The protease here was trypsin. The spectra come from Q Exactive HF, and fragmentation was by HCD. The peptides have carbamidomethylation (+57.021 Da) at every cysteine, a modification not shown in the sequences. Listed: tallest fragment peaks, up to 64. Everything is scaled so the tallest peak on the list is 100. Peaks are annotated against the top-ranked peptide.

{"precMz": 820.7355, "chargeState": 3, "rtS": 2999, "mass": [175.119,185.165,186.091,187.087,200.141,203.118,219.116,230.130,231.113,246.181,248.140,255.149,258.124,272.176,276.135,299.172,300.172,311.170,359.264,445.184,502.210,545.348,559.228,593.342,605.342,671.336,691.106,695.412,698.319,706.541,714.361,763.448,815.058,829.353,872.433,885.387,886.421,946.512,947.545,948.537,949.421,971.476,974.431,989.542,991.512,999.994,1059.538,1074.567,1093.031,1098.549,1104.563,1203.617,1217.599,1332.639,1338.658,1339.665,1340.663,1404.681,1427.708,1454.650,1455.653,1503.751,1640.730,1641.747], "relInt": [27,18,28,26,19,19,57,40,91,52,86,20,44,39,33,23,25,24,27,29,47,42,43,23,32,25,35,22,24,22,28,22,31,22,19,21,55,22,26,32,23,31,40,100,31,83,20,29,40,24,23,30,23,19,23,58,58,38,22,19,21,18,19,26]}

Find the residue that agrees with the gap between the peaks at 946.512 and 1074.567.
Delta = 128.055; match: glutamine (Q) (residue mass 128.059).

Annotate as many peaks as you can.
246.181 (y_2+ +VK); 359.264 (y_3+ +I); 545.348 (y_4+ +W); 946.512 (y_7+ +CIQ); 1074.567 (y_8+ +Q); 1203.617 (y_9+ +E); 1340.663 (y_10+ +H); 1427.708 (y_11+ +S); 714.361 (y_11++); 886.421 (y_14++ +SQE); 971.476 (y_16++ +GL); 999.994 (y_17++ +G); 1093.031 (y_18++ +W); 276.135 (b_2+ +QF); 258.124 (b_2-H2O+); 445.184 (b_3-NH3+); 502.210 (b_4-NH3+); 559.228 (b_5-NH3+); 671.336 (b_6-H2O+); 829.353 (b_14-NH3++); 885.387 (b_15-H2O++); 949.421 (b_16-H2O++); 248.140 (a_2+); 815.058 (p-NH3+++); 272.176 (int(WI-CO)); 300.172 (int(WI))

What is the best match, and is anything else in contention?
#1 QFWGGLSQESHEQCIQWIVK [99%]

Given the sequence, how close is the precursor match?
The calculated m/z is 820.7303, so the error is +6.3 ppm.